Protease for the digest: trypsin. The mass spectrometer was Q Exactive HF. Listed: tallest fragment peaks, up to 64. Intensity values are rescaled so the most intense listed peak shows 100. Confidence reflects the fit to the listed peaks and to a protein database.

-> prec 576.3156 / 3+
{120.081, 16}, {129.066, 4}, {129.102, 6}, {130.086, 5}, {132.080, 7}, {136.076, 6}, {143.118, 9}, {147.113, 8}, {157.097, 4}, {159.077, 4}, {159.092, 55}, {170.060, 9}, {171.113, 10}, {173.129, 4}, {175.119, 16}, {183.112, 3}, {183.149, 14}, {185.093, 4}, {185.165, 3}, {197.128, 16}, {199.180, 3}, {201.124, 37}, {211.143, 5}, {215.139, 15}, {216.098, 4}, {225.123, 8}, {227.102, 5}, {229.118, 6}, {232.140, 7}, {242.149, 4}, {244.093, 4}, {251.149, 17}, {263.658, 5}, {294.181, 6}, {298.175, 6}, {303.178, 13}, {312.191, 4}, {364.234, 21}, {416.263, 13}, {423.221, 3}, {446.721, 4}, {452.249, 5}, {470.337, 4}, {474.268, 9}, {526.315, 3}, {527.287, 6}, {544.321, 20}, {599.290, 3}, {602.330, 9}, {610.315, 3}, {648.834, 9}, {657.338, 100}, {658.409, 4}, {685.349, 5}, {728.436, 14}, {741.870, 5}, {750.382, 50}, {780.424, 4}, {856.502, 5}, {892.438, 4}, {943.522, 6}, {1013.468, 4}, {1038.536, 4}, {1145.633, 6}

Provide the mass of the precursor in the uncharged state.
The expression (m/z − 1.00728) × 3 evaluates to 1725.925 Da.

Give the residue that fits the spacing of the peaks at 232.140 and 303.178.
That is a gap of 71.038, so it matches alanine (A) (residue mass 71.037).

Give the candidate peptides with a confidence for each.
EIEPITTSQALQIAGR (confident, 99%)

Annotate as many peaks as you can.
544.321 [y5], 175.119 [y1], 215.139 [a2], 728.436 [y7], 416.263 [y4], 303.178 [y3], 225.123 [b2-H2O], 232.140 [y2], 527.287 [y5-NH3], 943.522 [y9], 1145.633 [y11], 856.502 [y8]

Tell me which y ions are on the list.
y1, y2, y3, y4, y5, y7, y8, y9 and y11.

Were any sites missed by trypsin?
No missed sites.

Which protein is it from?
ATP-dependent RNA helicase SUPV3L1, mitochondrial (SUPV3L1, A0AAF6DLT1), residues 456 to 471.